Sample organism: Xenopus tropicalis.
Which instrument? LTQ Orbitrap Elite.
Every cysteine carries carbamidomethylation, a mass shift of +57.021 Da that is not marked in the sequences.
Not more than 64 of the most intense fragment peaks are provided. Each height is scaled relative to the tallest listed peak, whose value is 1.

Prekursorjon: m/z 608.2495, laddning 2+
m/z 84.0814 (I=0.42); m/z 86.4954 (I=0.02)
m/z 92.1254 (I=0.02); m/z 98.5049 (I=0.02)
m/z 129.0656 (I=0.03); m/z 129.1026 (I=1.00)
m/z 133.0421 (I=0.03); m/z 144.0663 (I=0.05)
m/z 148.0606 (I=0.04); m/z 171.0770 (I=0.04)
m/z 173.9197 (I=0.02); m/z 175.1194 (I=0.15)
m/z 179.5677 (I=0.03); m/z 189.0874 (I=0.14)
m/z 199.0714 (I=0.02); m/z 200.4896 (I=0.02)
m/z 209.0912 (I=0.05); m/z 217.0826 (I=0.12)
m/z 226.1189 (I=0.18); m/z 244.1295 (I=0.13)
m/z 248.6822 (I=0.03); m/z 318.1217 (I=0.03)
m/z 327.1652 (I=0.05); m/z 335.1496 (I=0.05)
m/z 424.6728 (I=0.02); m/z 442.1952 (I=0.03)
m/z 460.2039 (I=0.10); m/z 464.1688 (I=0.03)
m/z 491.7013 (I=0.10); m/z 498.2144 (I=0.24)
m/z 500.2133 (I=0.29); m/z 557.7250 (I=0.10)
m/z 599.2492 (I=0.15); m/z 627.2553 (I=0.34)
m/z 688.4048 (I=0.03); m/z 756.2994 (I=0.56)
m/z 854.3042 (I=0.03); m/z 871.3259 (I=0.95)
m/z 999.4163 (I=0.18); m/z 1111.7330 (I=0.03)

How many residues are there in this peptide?
It contains 9 residues.

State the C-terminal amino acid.
R = arginine.

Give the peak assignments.
ion	m/z
y1+ +R	175.12
y2+ +C	335.15
y3+ +Y	498.21
y4+ +E	627.26
y5+ +E	756.30
y6+ +D	871.33
y7+ +K	999.42
y7++	500.21
y8++ +D	557.73
b2+ +TD	217.08
b4+ +KD	460.20
y2-NH3+	318.12
y6-NH3+	854.30
y7-NH3++	491.70
b2-H2O+	199.07
b3-H2O+	327.17
b4-H2O+	442.20
a2+	189.09
p-H2O++	599.25
internal-DK	244.13
K-NH3 immonium	84.08
C(cam) immonium	133.04

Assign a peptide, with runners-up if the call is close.
TDKDEEYCR
Probability: 99%

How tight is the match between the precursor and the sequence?
The error is -2.4 ppm relative to the theoretical m/z of 608.2510.

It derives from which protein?
Proteasomal ubiquitin receptor ADRM1 (adrm1, Q6P877), residues 113 to 121.

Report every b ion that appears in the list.
b2 and b4.